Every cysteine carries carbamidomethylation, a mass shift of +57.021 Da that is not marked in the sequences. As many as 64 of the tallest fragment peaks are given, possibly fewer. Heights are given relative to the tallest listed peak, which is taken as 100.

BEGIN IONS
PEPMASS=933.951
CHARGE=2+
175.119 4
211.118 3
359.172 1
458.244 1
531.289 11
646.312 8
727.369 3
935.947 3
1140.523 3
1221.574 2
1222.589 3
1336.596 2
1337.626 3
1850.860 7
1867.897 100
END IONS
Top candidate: ARQELEHELDDLNER, 0.90
Mods: none; Elemental formula: C76H123N25O30; Backbone bonds with an ion: 4 of 14; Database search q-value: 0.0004; From protein: Myosin motor domain-containing protein (NEMVEDRAFT_v1g60683, A7RUF8); Precursor neutral mass: 1865.887 Da
Identified fragments:
531.289	y4
646.312	y5
175.119	y1
1140.523	y9
727.369	b6
211.118	b2-NH3
1336.596	b11
1221.574	b10

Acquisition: Species of origin: Nematostella vectensis. Cleavage enzyme: trypsin. Measurements were performed with Q Exactive as the instrument. The peak lists were processed by MaxQuant, which moves fragments of known charge to their 1+ m/z.